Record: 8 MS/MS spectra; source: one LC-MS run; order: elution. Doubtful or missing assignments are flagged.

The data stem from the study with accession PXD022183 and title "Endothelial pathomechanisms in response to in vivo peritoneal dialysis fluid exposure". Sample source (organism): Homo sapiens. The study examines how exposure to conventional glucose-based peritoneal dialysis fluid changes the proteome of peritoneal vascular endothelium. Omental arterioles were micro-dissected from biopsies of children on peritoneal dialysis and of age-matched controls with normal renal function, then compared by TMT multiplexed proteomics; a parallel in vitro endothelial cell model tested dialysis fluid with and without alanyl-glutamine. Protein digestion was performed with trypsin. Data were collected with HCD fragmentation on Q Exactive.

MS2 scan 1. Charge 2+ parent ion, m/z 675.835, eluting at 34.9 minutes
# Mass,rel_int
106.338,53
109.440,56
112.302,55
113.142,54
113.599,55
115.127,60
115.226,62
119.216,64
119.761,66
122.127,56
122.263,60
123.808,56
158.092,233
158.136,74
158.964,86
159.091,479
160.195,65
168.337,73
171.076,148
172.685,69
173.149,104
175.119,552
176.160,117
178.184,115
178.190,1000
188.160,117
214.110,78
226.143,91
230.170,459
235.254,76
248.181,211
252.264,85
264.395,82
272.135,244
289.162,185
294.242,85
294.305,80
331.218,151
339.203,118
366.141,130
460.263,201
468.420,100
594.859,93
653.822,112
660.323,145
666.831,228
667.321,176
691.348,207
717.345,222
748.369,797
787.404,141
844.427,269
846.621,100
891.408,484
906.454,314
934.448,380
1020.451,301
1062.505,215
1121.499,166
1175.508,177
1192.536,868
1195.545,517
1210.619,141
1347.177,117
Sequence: (tmt)-TESSGGWQNR, almost certain
Monoisotopic mass: 1349.6527 Da
Matched intensity: 48%
Bond coverage: 8 of 9
Taxon: Homo sapiens
Precursor neutral mass: 1349.655 Da
Peak labels: 175.12: y1 +R, 289.16: y2 +N, 660.32: y5 +GWQ, 717.35: y6 +G, 891.41: y8 +SS, 1020.45: y9 +E, 331.22: b1 +(tmt)-T, 460.26: b2 +E, 691.35: b5 +SSG, 748.37: b6 +G, 934.45: b7 +W, 1062.51: b8 +Q, 158.09: y1-NH3, 272.14: y2-NH3, 906.45: a7, 666.83: parent-H2O²⁺, 667.32: parent-NH3²⁺, 159.09: immonium W, 230.17: intact tag

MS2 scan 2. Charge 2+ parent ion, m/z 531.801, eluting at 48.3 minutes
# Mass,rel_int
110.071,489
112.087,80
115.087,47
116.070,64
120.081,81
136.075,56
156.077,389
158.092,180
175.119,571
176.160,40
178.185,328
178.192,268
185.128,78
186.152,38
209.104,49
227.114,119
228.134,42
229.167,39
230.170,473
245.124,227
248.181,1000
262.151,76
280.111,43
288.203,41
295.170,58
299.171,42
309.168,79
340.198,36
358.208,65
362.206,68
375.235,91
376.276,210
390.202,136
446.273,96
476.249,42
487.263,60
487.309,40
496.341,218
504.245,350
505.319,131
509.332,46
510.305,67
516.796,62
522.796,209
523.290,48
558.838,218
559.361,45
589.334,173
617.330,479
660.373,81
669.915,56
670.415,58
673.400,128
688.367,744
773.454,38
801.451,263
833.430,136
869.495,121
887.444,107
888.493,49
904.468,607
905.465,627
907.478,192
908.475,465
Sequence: (tmt)-C(cam)NLALSR, almost certain
Monoisotopic mass: 1061.5855 Da
Matched intensity: 41%
Bond coverage: 6 of 6
Taxon: Homo sapiens
Precursor neutral mass: 1061.587 Da
Peak labels: 175.12: y1 +R, 262.15: y2 +S, 375.24: y3 +L, 446.27: y4 +A, 559.36: y5 +L, 673.40: y6 +N, 390.20: b1 +(tmt)-C(cam), 504.25: b2 +N, 617.33: b3 +L, 688.37: b4 +A, 801.45: b5 +L, 888.49: b6 +S, 158.09: y1-NH3, 245.12: y2-NH3, 358.21: y3-NH3, 362.21: a1, 476.25: a2, 589.33: a3, 660.37: a4, 773.45: a5, 522.80: parent-H2O²⁺, 523.29: parent-NH3²⁺, 299.17: NLA internal, 112.09: immonium R-NH3, 230.17: intact tag

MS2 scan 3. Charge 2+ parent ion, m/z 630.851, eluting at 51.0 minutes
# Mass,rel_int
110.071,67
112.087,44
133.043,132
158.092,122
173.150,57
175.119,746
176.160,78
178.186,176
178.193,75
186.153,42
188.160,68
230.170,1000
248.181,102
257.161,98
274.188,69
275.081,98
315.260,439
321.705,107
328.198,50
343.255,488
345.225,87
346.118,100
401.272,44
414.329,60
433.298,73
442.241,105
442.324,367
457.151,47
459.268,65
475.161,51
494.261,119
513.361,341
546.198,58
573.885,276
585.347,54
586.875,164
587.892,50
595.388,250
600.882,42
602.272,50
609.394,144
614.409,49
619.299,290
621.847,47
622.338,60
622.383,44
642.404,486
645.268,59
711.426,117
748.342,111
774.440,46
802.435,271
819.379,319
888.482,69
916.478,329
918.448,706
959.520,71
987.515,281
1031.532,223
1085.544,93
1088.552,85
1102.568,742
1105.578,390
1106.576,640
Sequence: (tmt)-IVAEC(cam)NAVR, almost certain
Monoisotopic mass: 1259.6859 Da
Matched intensity: 63%
Bond coverage: 8 of 8
Precursor neutral mass: 1259.687 Da
Peak labels: 175.12: y1 +R, 274.19: y2 +V, 345.23: y3 +A, 459.27: y4 +N, 619.30: y5 +C(cam), 748.34: y6 +E, 819.38: y7 +A, 918.45: y8 +V, 343.26: b1 +(tmt)-I, 442.32: b2 +V, 513.36: b3 +A, 642.40: b4 +E, 802.44: b5 +C(cam), 916.48: b6 +N, 987.52: b7 +A, 158.09: y1-NH3, 257.16: y2-NH3, 328.20: y3-NH3, 442.24: y4-NH3, 602.27: y5-NH3, 315.26: a1, 414.33: a2, 614.41: a4, 774.44: a5, 888.48: a6, 959.52: a7, 621.85: parent-H2O²⁺, 622.34: parent-NH3²⁺, 275.08: C(cam)N internal, 346.12: C(cam)NA internal, 475.16: AEC(cam)N internal, 112.09: immonium R-NH3, 133.04: immonium C(cam), 230.17: intact tag

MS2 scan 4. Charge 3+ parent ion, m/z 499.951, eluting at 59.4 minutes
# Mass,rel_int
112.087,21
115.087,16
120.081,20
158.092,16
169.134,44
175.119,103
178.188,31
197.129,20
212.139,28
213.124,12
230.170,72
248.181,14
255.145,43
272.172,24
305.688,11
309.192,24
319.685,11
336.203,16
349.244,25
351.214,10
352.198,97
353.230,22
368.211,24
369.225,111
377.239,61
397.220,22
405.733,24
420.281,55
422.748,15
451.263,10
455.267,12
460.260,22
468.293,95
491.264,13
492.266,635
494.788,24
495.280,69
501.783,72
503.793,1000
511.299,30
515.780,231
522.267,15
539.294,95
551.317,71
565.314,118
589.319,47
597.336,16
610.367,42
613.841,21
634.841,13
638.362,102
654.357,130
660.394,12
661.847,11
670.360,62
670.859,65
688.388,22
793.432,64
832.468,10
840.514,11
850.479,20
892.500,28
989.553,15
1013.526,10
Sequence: (tmt)-FDPVRGEVPPR, almost certain
Monoisotopic mass: 1496.8303 Da
Matched intensity: 83%
Bond coverage: 10 of 10
Taxon: Homo sapiens
Precursor neutral mass: 1496.831 Da
Peak labels: 175.12: y1 +R, 272.17: y2 +P, 369.23: y3 +P, 468.29: y4 +V, 597.34: y5 +E, 654.36: y6 +G, 405.73: y7²⁺ +R, 455.27: y8²⁺ +V, 503.79: y9²⁺ +P, 377.24: b1 +(tmt)-F, 492.27: b2 +D, 589.32: b3 +P, 688.39: b4 +V, 422.75: b5²⁺ +R, 451.26: b6²⁺ +G, 515.78: b7²⁺ +E, 565.31: b8²⁺ +V, 613.84: b9²⁺ +P, 158.09: y1-NH3, 255.15: y2-NH3, 351.21: y3-H2O, 352.20: y3-NH3, 793.43: y7-NH3, 397.22: y7-NH3²⁺, 892.50: y8-NH3, 989.55: y9-NH3, 494.79: y9-H2O²⁺, 495.28: y9-NH3²⁺, 1013.53: b7-NH3, 349.24: a1, 660.39: a4, 169.13: PV-CO internal, 197.13: PV internal, 353.23: PVR internal, 539.29: PVRGE internal, 638.36: PVRGEV internal, 112.09: immonium R-NH3, 120.08: immonium F, 230.17: intact tag

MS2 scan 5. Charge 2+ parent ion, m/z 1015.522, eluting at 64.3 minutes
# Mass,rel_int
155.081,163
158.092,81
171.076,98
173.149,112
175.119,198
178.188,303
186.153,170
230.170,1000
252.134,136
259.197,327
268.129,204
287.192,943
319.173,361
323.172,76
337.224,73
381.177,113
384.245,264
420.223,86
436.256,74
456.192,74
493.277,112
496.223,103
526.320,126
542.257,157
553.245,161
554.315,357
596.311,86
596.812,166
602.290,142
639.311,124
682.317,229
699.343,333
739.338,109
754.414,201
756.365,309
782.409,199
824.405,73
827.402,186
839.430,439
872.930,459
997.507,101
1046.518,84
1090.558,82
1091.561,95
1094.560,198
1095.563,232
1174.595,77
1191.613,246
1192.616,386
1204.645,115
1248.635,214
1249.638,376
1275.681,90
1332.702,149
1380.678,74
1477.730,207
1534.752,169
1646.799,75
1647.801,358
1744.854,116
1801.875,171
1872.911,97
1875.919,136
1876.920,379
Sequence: (tmt)-GPP(ox)GPMGPPGLAGPPGESGR, more likely than not or (tmt)-GPPGPM(ox)GPPGLAGPPGESGR, less likely
Taxon: Homo sapiens
Precursor neutral mass: 2029.029 Da
Peak labels, assuming the first: 175.12: y1 +R, 319.17: y3 +SG, 602.29: y6 +PGE, 699.34: y7 +P, 756.37: y8 +G, 827.40: y9 +A, 997.51: y11 +GL, 1094.56: y12 +P, 1191.61: y13 +P, 596.31: y13²⁺, 1248.64: y14 +G, 1646.80: y18, 287.19: b1 +(tmt)-G, 384.25: b2 +P, 554.32: b4 +P(ox)G, 782.41: b6 +PM, 839.43: b7 +G, 1090.56: b10 +PPG, 158.09: y1-NH3, 682.32: y7-NH3, 739.34: y8-NH3, 1174.60: y13-NH3, 259.20: a1, 526.32: a4, 754.41: a6, 155.08: GP internal, 171.08: P(ox)G internal, 252.13: GPP internal, 268.13: PP(ox)G internal, 323.17: AGPP internal, 381.18: PPGE internal, 436.26: PPGLA internal, 456.19: P(ox)GPMG internal, 493.28: PPGLAG internal, 496.22: PP(ox)GPM internal, 553.25: PP(ox)GPMG internal, 230.17: intact tag, 1091.56: b10+i, 1095.56: y12+i

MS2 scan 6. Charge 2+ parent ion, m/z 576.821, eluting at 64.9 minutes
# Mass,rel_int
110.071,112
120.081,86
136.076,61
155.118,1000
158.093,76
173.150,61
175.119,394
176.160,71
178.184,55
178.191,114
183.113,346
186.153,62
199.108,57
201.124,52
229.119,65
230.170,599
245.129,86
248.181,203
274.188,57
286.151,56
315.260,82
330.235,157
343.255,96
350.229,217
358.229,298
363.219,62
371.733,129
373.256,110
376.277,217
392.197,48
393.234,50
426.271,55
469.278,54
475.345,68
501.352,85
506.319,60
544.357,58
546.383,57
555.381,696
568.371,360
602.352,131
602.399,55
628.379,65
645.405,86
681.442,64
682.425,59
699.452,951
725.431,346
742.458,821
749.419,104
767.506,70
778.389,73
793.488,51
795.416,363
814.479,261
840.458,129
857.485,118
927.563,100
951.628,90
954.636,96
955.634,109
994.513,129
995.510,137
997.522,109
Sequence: (tmt)-QPFFTQR, highly likely
Monoisotopic mass: 1151.6290 Da
Matched intensity: 21%
Bond coverage: 4 of 6
Taxon: Homo sapiens
Precursor neutral mass: 1151.627 Da
Peak labels: 175.12: y1 +R, 795.42: y6, 358.23: b1 +(tmt)-Q, 602.35: b3 +PF, 749.42: b4 +F, 158.09: y1-NH3, 286.15: y2-NH3, 778.39: y6-NH3, 330.24: a1, 120.08: immonium F, 230.17: intact tag

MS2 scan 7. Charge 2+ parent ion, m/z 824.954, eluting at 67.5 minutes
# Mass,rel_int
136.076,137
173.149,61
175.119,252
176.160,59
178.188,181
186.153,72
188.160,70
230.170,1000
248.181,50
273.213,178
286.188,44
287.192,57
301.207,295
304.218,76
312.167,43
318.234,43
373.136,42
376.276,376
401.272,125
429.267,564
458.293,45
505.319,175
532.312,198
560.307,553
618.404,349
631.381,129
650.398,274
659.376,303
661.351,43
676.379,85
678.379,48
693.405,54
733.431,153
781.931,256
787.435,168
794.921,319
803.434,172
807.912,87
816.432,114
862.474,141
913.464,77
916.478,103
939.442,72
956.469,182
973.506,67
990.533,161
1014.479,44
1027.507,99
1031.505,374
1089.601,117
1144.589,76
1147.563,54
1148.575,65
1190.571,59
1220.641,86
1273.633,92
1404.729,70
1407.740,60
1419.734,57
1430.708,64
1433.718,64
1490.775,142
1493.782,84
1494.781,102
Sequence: (tmt)-AQMVQEDLEK(tmt), almost certain
Monoisotopic mass: 1647.8908 Da
Matched intensity: 60%
Bond coverage: 9 of 9
Taxon: Homo sapiens
Precursor neutral mass: 1647.893 Da
Peak labels: 376.28: y1 +K(tmt), 505.32: y2 +E, 618.40: y3 +L, 733.43: y4 +D, 862.47: y5 +E, 990.53: y6 +Q, 1089.60: y7 +V, 1220.64: y8 +M, 301.21: b1 +(tmt)-A, 429.27: b2 +Q, 560.31: b3 +M, 659.38: b4 +V, 787.44: b5 +Q, 916.48: b6 +E, 1031.51: b7 +D, 1144.59: b8 +L, 1273.63: b9 +E, 973.51: y6-NH3, 1014.48: b7-NH3, 273.21: a1, 401.27: a2, 532.31: a3, 631.38: a4, 373.14: QED internal, 230.17: intact tag

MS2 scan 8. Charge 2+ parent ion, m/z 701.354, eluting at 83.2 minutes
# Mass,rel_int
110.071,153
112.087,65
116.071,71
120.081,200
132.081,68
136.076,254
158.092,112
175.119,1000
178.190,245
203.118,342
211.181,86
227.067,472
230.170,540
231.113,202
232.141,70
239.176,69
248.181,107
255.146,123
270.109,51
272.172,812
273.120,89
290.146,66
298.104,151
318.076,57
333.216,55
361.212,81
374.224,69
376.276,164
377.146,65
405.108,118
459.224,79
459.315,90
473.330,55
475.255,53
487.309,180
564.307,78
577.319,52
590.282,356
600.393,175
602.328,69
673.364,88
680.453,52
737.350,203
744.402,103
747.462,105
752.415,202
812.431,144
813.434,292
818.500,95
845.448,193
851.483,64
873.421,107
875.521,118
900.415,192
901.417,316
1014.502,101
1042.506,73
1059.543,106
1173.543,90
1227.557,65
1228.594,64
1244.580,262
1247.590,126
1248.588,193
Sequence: (tmt)-MNDFYIVDR, almost certain
Monoisotopic mass: 1400.6961 Da
Matched intensity: 33%
Bond coverage: 7 of 8
Taxon: Homo sapiens
Precursor neutral mass: 1400.693 Da
Peak labels: 175.12: y1 +R, 290.15: y2 +D, 812.43: y6, 361.21: b1 +(tmt)-M, 475.26: b2 +N, 590.28: b3 +D, 737.35: b4 +F, 900.42: b5 +Y, 158.09: y1-NH3, 273.12: y2-NH3, 333.22: a1, 377.15: NDF internal, 112.09: immonium R-NH3, 120.08: immonium F, 136.08: immonium Y, 230.17: intact tag